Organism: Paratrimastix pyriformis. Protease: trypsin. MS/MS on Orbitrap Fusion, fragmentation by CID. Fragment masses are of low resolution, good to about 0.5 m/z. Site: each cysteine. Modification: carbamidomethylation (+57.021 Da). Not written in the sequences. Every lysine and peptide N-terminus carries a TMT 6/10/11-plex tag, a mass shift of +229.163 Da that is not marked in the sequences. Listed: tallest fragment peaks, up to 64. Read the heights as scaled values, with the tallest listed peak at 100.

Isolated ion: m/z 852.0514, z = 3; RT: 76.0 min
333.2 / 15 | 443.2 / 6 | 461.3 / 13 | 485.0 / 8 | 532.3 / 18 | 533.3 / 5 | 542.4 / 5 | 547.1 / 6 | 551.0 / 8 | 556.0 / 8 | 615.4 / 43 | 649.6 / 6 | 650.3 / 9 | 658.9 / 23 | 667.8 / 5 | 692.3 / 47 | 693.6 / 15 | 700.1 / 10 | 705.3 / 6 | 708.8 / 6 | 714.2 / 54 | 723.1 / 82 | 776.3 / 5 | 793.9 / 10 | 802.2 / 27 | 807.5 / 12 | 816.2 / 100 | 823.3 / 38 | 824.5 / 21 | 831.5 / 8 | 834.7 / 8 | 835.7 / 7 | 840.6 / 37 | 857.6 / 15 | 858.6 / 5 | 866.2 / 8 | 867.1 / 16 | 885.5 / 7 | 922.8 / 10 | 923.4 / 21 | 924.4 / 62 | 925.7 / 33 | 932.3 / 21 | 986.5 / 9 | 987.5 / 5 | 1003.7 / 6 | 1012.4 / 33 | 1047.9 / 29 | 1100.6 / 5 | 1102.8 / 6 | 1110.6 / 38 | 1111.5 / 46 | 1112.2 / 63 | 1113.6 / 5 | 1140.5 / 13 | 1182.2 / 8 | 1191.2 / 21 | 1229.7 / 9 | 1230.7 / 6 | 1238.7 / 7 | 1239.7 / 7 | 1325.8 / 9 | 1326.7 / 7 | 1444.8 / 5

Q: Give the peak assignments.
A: y(3) 333.2 | y(4) 461.3 | y(5) 532.3 | y(6) 692.3 | y(7) 823.3 | y(8) 924.4 | y(9) 1110.6 | y(9)(2+) 556.0 | y(10) 1238.7 | b(6) 885.5 | b(7) 986.5 | b(8) 1100.6 | b(8)(2+) 551.0 | b(9) 1229.7 | b(9)(2+) 615.4 | b(10)(2+) 658.9 | b(11) 1444.8 | b(11)(2+) 723.1 | b(12)(2+) 816.2 | b(13)(2+) 866.2 | b(14)(2+) 932.3 | b(15)(2+) 1012.4 | b(16)(2+) 1047.9 | b(17)(2+) 1111.5 | b(13)-18(2+) 857.6 | b(14)-17(2+) or b(14)-18(2+) 923.4 | y(5) M+1 533.3 | y(7) M+1 824.5 | b(7) M+1 987.5 | b(9) M+1 1230.7

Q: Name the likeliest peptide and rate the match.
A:
- HGFENATNESQWTMCAQGTR: 99%

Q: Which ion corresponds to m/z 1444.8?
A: The m/z 1444.8 peak is b(11), meaning the first 11 residues (HGFENATNESQ), charge 1+.

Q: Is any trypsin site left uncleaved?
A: Missed cleavages: none.

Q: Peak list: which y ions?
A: y3, y4, y5, y6, y7, y8, y9 and y10.